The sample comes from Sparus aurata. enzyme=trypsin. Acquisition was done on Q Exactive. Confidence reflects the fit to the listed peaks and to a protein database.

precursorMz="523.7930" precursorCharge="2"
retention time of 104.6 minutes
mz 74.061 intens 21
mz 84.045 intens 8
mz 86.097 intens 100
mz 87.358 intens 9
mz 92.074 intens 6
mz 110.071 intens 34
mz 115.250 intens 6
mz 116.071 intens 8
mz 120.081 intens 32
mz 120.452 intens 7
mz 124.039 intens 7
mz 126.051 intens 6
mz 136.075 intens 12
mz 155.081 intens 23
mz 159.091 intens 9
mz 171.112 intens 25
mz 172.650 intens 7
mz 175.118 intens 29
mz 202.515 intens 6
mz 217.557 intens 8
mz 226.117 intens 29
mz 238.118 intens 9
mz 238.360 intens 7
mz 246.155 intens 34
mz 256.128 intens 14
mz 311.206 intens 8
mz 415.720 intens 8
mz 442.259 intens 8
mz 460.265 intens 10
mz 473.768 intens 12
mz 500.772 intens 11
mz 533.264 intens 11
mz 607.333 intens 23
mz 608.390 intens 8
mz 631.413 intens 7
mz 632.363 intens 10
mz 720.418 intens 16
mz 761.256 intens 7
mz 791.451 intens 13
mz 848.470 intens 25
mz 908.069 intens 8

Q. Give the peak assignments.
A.
| m/z | ion |
|---|---|
| 175.118 | y1 +R |
| 460.265 | y3 +VW |
| 607.333 | y4 +F |
| 720.418 | y5 +L |
| 791.451 | y6 +A |
| 848.470 | y7 +G |
| 256.128 | b3 +TPG |
| 238.118 | b3-H2O |
| 74.061 | a1 |
| 171.112 | a2 |
| 155.081 | PG internal |
| 226.117 | PGA internal |
| 86.097 | imm(L/I) |
| 120.081 | imm(F) |
| 159.091 | imm(W) |

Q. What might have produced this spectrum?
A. TPGALFVWR
Match probability: 0.99